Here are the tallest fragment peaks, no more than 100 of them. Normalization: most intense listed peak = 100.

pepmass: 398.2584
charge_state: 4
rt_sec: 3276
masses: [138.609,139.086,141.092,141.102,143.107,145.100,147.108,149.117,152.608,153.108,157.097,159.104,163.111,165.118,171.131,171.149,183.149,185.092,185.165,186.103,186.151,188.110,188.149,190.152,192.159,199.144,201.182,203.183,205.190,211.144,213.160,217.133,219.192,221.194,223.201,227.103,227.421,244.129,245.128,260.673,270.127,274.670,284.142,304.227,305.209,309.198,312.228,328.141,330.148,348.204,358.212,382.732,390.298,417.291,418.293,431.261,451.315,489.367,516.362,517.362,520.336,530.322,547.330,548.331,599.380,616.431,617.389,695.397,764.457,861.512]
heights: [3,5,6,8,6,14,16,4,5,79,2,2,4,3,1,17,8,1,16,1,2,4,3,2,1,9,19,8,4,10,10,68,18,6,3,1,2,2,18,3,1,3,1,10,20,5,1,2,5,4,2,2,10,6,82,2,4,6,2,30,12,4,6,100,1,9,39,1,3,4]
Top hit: [+304.2054]-LVVLPFPS[-18.0106]K[+304.2054]
Chance of being right: 90%
Alternative assignments: none
PTMs: an iTRAQ 8-plex tag on the N-terminus, dehydration on S8 and an iTRAQ 8-plex tag on K9
Formula: C64[13C]14H128N16[15N]2O16
Intensity explained: 31%
Bond coverage: 8 of 8
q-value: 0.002
Observed mass: 1589.004 Da
Order not shown by the fragments: none
Fragment matches:
y1 451.315
y2 520.336
y2++ 260.673
y3 617.389
y3++ 309.198
y4 764.457
y4++ 382.732
y5 861.512
y5++ 431.261
b1 418.293
b2 517.362
b3 616.431
y3-H2O 599.380
a1 390.298
a2 489.367
VVL internal 312.228
LPF internal 358.212
intact tag 305.209

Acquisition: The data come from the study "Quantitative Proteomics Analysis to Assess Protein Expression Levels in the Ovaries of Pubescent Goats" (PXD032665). Species of origin: Capra hircus. The sample: strain: Anhui white goat; material: ovary; itraq mix: prepubertal and pubertal ovaries. The enzyme used for digestion was trypsin. The measurements were made on Q Exactive HF.